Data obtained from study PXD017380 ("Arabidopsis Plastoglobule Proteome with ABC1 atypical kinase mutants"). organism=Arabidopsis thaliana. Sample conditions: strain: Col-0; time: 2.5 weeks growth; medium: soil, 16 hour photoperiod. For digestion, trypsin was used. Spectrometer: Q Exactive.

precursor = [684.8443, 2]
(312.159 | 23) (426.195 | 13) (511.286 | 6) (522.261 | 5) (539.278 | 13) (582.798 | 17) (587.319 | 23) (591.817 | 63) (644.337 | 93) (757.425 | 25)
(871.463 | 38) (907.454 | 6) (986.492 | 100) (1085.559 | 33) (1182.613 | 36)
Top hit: GEPVDNLGPVDTR
Posterior probability: 99%
Mods: none | Mass error: +4.3 ppm | Bonds covered: 7 of 12 | Source protein: ATP synthase subunit beta, chloroplastic (atpB, P19366) | Organism: Arabidopsis thaliana | Neutral mass: 1367.674 Da | Residues whose order the peaks leave open: G1-E2, P9-R13
Assignments:
- 986.492: y9
- 644.337: y6
- 871.463: y8
- 1182.613: y11
- 1085.559: y10
- 757.425: y7
- 587.319: y5